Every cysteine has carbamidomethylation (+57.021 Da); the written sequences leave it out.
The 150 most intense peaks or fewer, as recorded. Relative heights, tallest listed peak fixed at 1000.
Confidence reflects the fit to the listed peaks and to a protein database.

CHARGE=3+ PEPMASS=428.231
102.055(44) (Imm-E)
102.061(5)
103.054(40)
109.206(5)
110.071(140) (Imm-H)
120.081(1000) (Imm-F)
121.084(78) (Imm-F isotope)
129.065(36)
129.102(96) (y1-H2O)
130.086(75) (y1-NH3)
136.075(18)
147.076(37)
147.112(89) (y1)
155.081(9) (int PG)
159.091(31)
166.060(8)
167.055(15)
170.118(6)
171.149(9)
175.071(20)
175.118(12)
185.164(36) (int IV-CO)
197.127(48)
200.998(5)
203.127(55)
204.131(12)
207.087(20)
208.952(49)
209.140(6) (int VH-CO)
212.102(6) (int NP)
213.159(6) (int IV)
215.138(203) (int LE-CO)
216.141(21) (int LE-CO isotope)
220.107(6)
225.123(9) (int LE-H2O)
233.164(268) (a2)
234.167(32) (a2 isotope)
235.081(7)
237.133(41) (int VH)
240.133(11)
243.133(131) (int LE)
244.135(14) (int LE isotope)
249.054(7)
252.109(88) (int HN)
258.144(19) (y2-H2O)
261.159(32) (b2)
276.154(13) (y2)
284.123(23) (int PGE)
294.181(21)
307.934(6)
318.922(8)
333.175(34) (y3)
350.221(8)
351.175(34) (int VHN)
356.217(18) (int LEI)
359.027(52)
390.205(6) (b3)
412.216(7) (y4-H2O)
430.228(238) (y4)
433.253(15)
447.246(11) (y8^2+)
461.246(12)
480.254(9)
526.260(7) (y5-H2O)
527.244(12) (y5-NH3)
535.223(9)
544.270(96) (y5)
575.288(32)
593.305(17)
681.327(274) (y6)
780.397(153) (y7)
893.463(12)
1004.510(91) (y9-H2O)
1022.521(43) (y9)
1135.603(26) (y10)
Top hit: FLEIVHNPGEK
Estimated probability: 99%
PTMs: none
Elemental formula: C59H91N15O17
Theoretical neutral mass: 1281.6717 Da
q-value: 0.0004
Observed mass: 1281.671 Da

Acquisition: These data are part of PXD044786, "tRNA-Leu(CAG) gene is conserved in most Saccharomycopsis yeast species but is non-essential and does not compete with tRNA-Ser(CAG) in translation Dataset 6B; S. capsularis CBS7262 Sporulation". In terms of species, the sample is from Saccharomycopsis capsularis. Sample conditions: strain: CBS7262; material: cells; treatment: sporulation conditions; medium: YM agar; time: 24 days at 25°C. The protein sample was treated with trypsin for digestion. Spectrometer: Q Exactive. Fragments with a clear isotope pattern were recalculated as singly charged ions.